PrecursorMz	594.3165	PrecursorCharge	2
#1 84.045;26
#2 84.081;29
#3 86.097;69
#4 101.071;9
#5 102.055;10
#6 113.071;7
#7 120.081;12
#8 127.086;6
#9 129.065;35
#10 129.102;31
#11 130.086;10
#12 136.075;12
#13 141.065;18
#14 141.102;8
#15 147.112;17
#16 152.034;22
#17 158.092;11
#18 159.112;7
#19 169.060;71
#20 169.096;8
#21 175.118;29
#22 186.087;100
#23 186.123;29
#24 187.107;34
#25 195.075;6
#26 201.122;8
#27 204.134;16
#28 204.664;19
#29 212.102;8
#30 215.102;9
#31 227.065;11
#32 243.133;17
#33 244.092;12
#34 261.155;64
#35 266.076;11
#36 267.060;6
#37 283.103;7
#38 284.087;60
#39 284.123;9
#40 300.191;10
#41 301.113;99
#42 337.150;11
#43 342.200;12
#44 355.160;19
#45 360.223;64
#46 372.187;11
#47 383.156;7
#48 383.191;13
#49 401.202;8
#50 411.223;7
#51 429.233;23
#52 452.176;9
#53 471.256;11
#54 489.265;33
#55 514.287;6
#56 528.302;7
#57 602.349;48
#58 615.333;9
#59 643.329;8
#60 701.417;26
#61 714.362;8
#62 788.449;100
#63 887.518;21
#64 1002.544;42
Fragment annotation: 147.112: y1 +K; 204.134: y2 +G; 261.155: y3 +G; 360.223: y4 +V; 489.265: y5 +E; 602.349: y6 +L; 701.417: y7 +V; 788.449: y8 +S; 887.518: y9 +V; 1002.544: y10 +D; 186.087: b2 +GQ; 301.113: b3 +D; 129.102: y1-H2O; 130.086: y1-NH3; 186.123: y2-H2O; 187.107: y2-NH3; 471.256: y5-H2O; 169.060: b2-NH3; 283.103: b3-H2O; 284.087: b3-NH3; 383.156: b4-NH3; 158.092: a2; 215.102: DV internal; 243.133: LE internal; 244.092: QD internal; 300.191: SVL internal; 342.200: VLE internal; 401.202: DVSV internal; 429.233: SVLE internal; 84.045: E-H2O immonium; 84.081: K-NH3 immonium; 86.097: L/I immonium; 101.071: Q immonium; 102.055: E immonium
Assignment: GQDVSVLEVGGK
How sure: firm
Modified residues: none; Molecular formula: C50H86N14O19; Monoisotopic mass: 1186.6194 Da; Intensity explained: 76%; Cleavages seen: 10 of 11; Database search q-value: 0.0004; Taxon: Mus musculus; Neutral mass: 1186.618 Da; Residues whose order the peaks leave open: G1-Q2

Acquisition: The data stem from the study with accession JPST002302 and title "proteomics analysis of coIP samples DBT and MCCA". This one is from Mus musculus. Recorded for this sample: genotype: wild type; treatment: anti-MCCA antibody pull-down. The proteins had been digested by trypsin. Acquisition details: instrument Q Exactive, fragmentation HCD.